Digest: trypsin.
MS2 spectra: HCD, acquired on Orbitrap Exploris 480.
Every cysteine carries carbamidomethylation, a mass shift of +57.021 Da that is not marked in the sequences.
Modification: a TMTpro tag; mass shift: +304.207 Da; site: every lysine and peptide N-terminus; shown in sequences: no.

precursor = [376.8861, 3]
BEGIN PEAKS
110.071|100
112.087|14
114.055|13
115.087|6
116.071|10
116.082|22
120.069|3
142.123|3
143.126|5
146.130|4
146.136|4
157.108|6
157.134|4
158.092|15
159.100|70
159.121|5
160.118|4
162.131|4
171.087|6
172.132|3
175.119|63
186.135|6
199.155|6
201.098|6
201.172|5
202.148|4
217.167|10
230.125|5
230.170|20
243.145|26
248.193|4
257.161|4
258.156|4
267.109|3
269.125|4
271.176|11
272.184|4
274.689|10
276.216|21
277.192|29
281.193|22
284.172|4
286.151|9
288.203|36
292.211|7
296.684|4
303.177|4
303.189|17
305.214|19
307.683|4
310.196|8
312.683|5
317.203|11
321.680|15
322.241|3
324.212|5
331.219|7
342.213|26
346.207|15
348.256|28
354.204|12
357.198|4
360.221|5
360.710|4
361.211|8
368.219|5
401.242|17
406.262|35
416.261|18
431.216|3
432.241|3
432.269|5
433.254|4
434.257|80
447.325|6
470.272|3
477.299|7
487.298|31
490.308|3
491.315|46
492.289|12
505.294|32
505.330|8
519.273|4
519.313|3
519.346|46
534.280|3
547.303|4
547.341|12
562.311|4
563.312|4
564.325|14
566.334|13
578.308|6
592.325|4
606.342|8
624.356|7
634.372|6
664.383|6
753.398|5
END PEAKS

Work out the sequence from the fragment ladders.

The precursor ion at m/z 376.8861 carries charge 3+, so its neutral mass is 1127.636 Da.

The y series is read from the C-terminus and starts from water plus a proton (19.018):
y1 175.119: +156.101 = R
y2 303.177: +128.058 = Q
y3 416.261: +113.084 = L/I
y4 487.298: +71.037 = A
y5 624.356: +137.058 = H
y6 753.398: +129.042 = E
The gap from the last y ion to the whole peptide (MH+) is 375.25, which corresponds to A with the terminal +304.21

The peptide comes out as AEHALQR, calculated mass 1127.637 Da. Caveat: nothing in these steps tells L from I.

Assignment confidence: confident
Interpreted peaks: 110.071 immonium H; 175.119 y1; 505.294 b2; 487.298 y4; 348.256 a1; 305.214 intact tag; 416.261 y3; 158.092 y1-NH3; 321.680 b3^2; 112.087 immonium R-NH3; 286.151 y2-NH3; 477.299 a2; 624.356 y5; 157.108 y1-H2O; 312.683 y5^2; 753.398 y6; 303.177 y2; 357.198 b4^2; 470.272 y4-NH3